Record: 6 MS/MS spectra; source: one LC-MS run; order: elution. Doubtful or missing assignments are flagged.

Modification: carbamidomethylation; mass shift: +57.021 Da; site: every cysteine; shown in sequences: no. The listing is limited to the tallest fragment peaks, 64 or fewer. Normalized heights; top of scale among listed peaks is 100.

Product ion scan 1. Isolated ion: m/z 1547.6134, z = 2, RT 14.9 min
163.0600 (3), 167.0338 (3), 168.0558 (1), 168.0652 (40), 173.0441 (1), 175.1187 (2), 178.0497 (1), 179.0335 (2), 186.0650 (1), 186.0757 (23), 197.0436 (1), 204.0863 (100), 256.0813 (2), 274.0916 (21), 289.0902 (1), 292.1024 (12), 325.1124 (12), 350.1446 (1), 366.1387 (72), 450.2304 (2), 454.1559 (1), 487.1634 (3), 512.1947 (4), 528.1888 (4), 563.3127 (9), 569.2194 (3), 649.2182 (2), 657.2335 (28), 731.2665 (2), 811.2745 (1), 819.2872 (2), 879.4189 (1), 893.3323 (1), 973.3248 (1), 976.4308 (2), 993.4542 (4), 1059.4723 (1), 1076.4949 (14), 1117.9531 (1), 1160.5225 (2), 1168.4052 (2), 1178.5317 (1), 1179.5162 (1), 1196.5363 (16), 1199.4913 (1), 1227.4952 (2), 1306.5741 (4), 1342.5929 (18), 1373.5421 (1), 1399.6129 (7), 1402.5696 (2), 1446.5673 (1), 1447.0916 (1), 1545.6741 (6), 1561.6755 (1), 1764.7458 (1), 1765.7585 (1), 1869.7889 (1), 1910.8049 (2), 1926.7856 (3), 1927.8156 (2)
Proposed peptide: N[Glycan:HexNAc5Hex4Fuc1NeuAc1]NSDISSTR
Estimated probability: 90%
Alternatives: none
Formula: C118H196N20O75
Backbone bonds with an ion: 4 of 8
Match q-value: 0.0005
Order not fixed by the main ion series: N2-D4, S6-T8
Peaks accounted for:
163.0600 3 ?
167.0338 3 ?
168.0558 1 ?
168.0652 40 HexNAc-2H2O oxonium
173.0441 1 ?
175.1187 2 y1
178.0497 1 ?
179.0335 2 ?
186.0650 1 ?
186.0757 23 HexNAc-H2O oxonium
197.0436 1 ?
204.0863 100 HexNAc oxonium
256.0813 2 ?
274.0916 21 NeuAc-H2O oxonium
289.0902 1 ?
292.1024 12 NeuAc oxonium
325.1124 12 ?
350.1446 1 ?
366.1387 72 HexHexNAc oxonium
450.2304 2 y4
454.1559 1 ?
487.1634 3 ?
512.1947 4 HexHexNAcFuc oxonium
528.1888 4 Hex2HexNAc oxonium
563.3127 9 y5
569.2194 3 ?
649.2182 2 ?
657.2335 28 HexHexNAcNeuAc oxonium
731.2665 2 ?
811.2745 1 ?
819.2872 2 ?
879.4189 1 y8
893.3323 1 ?
973.3248 1 ?
976.4308 2 ?
993.4542 4 Y0
1059.4723 1 ?
1076.4949 14 ?
1117.9531 1 ?
1160.5225 2 ?
1168.4052 2 ?
1178.5317 1 ?
1179.5162 1 ?
1196.5363 16 Y1
1199.4913 1 ?
1227.4952 2 ?
1306.5741 4 ?
1342.5929 18 Y1+Fuc
1373.5421 1 ?
1399.6129 7 Y2
1402.5696 2 ?
1446.5673 1 ?
1447.0916 1 ?
1545.6741 6 Y2+Fuc
1561.6755 1 Y3
1764.7458 1 ?
1765.7585 1 ?
1869.7889 1 ?
1910.8049 2 ?
1926.7856 3 ?
1927.8156 2 ?

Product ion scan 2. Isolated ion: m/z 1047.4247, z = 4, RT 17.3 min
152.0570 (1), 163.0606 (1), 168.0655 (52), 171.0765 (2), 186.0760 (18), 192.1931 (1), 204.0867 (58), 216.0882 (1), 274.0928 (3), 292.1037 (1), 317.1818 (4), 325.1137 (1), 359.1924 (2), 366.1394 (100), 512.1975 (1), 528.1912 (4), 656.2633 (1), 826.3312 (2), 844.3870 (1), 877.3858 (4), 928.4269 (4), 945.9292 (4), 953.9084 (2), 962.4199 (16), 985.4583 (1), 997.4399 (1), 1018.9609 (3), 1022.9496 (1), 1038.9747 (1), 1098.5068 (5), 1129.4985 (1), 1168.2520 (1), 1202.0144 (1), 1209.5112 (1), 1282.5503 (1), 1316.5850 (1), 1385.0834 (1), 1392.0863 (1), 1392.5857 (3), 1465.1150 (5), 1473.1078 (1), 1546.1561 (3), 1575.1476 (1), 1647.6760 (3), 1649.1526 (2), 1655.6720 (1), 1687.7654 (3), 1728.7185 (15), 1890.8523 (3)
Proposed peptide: not identified

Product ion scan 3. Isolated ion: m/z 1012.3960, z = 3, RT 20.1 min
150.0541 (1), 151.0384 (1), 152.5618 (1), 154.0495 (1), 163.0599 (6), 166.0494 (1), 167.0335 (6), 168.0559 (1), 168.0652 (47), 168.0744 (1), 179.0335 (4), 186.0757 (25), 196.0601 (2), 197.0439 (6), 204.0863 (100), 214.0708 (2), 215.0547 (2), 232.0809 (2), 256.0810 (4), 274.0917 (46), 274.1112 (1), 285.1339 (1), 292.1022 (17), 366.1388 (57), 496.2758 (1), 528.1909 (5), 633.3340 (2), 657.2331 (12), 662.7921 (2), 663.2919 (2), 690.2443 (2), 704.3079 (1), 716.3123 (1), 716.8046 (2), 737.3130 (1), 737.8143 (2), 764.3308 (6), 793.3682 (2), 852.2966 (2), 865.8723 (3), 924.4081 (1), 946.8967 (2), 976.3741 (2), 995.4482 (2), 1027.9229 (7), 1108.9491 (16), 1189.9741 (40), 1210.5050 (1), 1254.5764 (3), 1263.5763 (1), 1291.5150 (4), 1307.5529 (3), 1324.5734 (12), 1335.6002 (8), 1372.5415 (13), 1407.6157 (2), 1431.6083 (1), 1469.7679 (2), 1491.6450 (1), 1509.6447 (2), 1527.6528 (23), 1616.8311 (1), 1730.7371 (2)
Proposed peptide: N[Glycan:HexNAc3Hex5NeuAc1]GSAAMCHFTTK
Estimated probability: 90%
Alternatives: none
Formula: C119H191N21O66S2
Backbone bonds with an ion: 6 of 11
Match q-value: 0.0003
Order not fixed by the main ion series: N1-A4, T10-K12
Peaks accounted for:
150.0541 1 ?
151.0384 1 ?
152.5618 1 ?
154.0495 1 ?
163.0599 6 ?
166.0494 1 ?
167.0335 6 ?
168.0559 1 ?
168.0652 47 HexNAc-2H2O oxonium
168.0744 1 ?
179.0335 4 ?
186.0757 25 HexNAc-H2O oxonium
196.0601 2 ?
197.0439 6 ?
204.0863 100 HexNAc oxonium
214.0708 2 ?
215.0547 2 ?
232.0809 2 ?
256.0810 4 ?
274.0917 46 NeuAc-H2O oxonium
274.1112 1 ?
285.1339 1 internal HF
292.1022 17 NeuAc oxonium
366.1388 57 HexHexNAc oxonium
496.2758 1 y4
528.1909 5 Hex2HexNAc oxonium
633.3340 2 y5
657.2331 12 HexHexNAcNeuAc oxonium
662.7921 2 Y0++
663.2919 2 Y0++ 13C
690.2443 2 ?
704.3079 1 ?
716.3123 1 ?
716.8046 2 ?
737.3130 1 ?
737.8143 2 ?
764.3308 6 Y1++
793.3682 2 y6
852.2966 2 ?
865.8723 3 Y2++
924.4081 1 y7
946.8967 2 Y3++
976.3741 2 b9
995.4482 2 y8
1027.9229 7 Y4++
1108.9491 16 Y5++
1189.9741 40 ?
1210.5050 1 ?
1254.5764 3 ?
1263.5763 1 ?
1291.5150 4 ?
1307.5529 3 ?
1324.5734 12 Y0
1335.6002 8 ?
1372.5415 13 ?
1407.6157 2 ?
1431.6083 1 ?
1469.7679 2 ?
1491.6450 1 ?
1509.6447 2 ?
1527.6528 23 Y1
1616.8311 1 ?
1730.7371 2 Y2

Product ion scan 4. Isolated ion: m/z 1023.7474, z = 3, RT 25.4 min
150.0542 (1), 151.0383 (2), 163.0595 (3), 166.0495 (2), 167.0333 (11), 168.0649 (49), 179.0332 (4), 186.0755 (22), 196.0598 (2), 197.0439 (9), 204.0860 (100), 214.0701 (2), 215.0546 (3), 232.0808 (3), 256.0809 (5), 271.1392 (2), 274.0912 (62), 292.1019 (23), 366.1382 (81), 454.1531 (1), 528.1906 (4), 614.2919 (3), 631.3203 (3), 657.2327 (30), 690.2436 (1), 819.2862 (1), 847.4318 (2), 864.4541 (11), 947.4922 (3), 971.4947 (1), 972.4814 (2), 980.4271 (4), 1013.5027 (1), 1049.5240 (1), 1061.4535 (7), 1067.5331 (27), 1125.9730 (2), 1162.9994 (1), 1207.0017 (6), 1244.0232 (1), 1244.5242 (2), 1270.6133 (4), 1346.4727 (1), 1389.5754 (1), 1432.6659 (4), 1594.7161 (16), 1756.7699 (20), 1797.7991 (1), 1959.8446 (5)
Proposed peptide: GVNFN[Glycan:HexNAc4Hex5NeuAc2]VSK
Estimated probability: 90%
Alternatives: none
Formula: C122H197N17O73
Backbone bonds with an ion: 2 of 7
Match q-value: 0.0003
Order not fixed by the main ion series: G1-N3, F4-V6, S7-K8
Peaks accounted for:
150.0542 1 ?
151.0383 2 ?
163.0595 3 ?
166.0495 2 ?
167.0333 11 ?
168.0649 49 HexNAc-2H2O oxonium
179.0332 4 ?
186.0755 22 HexNAc-H2O oxonium
196.0598 2 ?
197.0439 9 ?
204.0860 100 HexNAc oxonium
214.0701 2 ?
215.0546 3 ?
232.0808 3 ?
256.0809 5 ?
271.1392 2 b3
274.0912 62 NeuAc-H2O oxonium
292.1019 23 NeuAc oxonium
366.1382 81 HexHexNAc oxonium
454.1531 1 ?
528.1906 4 Hex2HexNAc oxonium
614.2919 3 b6-NH3
631.3203 3 b6
657.2327 30 HexHexNAcNeuAc oxonium
690.2436 1 ?
819.2862 1 ?
847.4318 2 ?
864.4541 11 Y0
947.4922 3 ?
971.4947 1 ?
972.4814 2 ?
980.4271 4 ?
1013.5027 1 ?
1049.5240 1 ?
1061.4535 7 ?
1067.5331 27 Y1
1125.9730 2 ?
1162.9994 1 ?
1207.0017 6 ?
1244.0232 1 ?
1244.5242 2 ?
1270.6133 4 Y2
1346.4727 1 ?
1389.5754 1 ?
1432.6659 4 Y3
1594.7161 16 Y4
1756.7699 20 Y5
1797.7991 1 ?
1959.8446 5 ?

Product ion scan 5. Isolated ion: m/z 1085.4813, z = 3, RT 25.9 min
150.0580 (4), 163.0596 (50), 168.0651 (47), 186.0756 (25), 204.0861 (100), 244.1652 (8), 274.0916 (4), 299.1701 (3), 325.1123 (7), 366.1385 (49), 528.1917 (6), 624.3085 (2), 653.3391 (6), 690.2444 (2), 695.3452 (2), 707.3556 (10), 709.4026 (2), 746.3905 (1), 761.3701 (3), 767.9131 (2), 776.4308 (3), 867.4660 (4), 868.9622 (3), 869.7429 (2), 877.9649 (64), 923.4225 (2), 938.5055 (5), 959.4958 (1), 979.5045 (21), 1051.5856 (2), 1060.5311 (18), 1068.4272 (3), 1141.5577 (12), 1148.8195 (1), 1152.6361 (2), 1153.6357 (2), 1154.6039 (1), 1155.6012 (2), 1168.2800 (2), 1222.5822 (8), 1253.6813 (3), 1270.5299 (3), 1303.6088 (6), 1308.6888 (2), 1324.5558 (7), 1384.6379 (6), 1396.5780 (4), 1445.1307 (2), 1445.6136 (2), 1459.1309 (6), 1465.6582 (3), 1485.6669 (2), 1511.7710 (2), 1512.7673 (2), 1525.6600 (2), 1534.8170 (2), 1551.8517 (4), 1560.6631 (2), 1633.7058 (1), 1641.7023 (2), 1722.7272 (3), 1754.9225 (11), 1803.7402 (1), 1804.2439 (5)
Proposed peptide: ANLTTLAGTHTNIPK carrying about 1703 Da of N-glycan of unsettled composition
Estimated probability: 90%
Alternatives: none
Peaks accounted for:
150.0580 4 ?
163.0596 50 ?
168.0651 47 HexNAc-2H2O oxonium
186.0756 25 HexNAc-H2O oxonium
204.0861 100 HexNAc oxonium
244.1652 8 y2
274.0916 4 ?
299.1701 3 b3
325.1123 7 ?
366.1385 49 HexHexNAc oxonium
528.1917 6 Hex2HexNAc oxonium
624.3085 2 ?
653.3391 6 Y2+++
690.2444 2 ?
695.3452 2 ?
707.3556 10 Y3+++
709.4026 2 y6
746.3905 1 ?
761.3701 3 Y4+++
767.9131 2 ?
776.4308 3 Y0++
867.4660 4 y8
868.9622 3 ?
869.7429 2 ?
877.9649 64 Y1++
923.4225 2 ?
938.5055 5 y9
959.4958 1 ?
979.5045 21 Y2++
1051.5856 2 y10
1060.5311 18 Y3++
1068.4272 3 ?
1141.5577 12 Y4++
1148.8195 1 ?
1152.6361 2 y11
1153.6357 2 y11 13C
1154.6039 1 ?
1155.6012 2 ?
1168.2800 2 ?
1222.5822 8 Y5++
1253.6813 3 y12
1270.5299 3 ?
1303.6088 6 ?
1308.6888 2 b13
1324.5558 7 ?
1384.6379 6 ?
1396.5780 4 ?
1445.1307 2 ?
1445.6136 2 ?
1459.1309 6 ?
1465.6582 3 ?
1485.6669 2 ?
1511.7710 2 ?
1512.7673 2 ?
1525.6600 2 ?
1534.8170 2 ?
1551.8517 4 Y0
1560.6631 2 ?
1633.7058 1 ?
1641.7023 2 ?
1722.7272 3 ?
1754.9225 11 Y1
1803.7402 1 ?
1804.2439 5 ?

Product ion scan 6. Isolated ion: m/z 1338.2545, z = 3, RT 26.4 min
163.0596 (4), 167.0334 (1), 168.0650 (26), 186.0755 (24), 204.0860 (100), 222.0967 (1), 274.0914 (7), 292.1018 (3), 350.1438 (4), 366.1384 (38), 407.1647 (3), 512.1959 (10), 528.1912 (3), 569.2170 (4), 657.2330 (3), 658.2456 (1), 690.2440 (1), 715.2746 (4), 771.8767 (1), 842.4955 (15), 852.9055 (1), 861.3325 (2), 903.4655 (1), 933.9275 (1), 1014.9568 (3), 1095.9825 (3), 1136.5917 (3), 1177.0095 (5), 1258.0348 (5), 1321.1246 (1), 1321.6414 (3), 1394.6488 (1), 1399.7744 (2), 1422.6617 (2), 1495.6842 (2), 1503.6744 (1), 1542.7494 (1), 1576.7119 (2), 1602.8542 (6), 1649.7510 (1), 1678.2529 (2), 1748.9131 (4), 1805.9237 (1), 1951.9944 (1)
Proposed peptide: unknown

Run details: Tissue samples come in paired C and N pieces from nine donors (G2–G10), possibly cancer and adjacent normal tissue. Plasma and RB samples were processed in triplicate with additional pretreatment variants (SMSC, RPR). Proteolysis was carried out with trypsin. Fragmentation by HCD.